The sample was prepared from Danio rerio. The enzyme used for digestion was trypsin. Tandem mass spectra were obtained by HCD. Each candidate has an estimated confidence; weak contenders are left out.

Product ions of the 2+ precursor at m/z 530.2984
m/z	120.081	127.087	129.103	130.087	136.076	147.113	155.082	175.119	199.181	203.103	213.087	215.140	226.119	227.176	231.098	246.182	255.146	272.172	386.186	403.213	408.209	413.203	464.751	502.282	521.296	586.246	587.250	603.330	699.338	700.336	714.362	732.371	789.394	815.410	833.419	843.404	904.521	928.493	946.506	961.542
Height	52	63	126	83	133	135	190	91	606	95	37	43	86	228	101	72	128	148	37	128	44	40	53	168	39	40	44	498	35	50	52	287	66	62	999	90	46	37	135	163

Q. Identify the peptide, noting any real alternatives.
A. {"LLTETVMPR": "99%"}

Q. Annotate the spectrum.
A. y1 175.119; y2 272.172; y3 403.213; y4 502.282; y5 603.330; y6 732.371; y7 833.419; y8 946.506; b2 227.176; y2-NH3 255.146; y3-NH3 386.186; y6-H2O 714.362; y7-H2O 815.410; y7-H2O(2+) 408.209; y8-H2O 928.493; y8-H2O(2+) 464.751; a2 199.181; parent-H2O(2+) 521.296; TE-CO internal 203.103; TE-H2O internal 213.087; LT internal 215.140; TE internal 231.098

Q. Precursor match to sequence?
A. Theory gives m/z 530.2970; the error is then +2.7 ppm.

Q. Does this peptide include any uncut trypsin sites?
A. There are none.

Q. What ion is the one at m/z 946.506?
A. m/z 946.506, ion y8, the last 8 residues (LTETVMPR), charge 1+.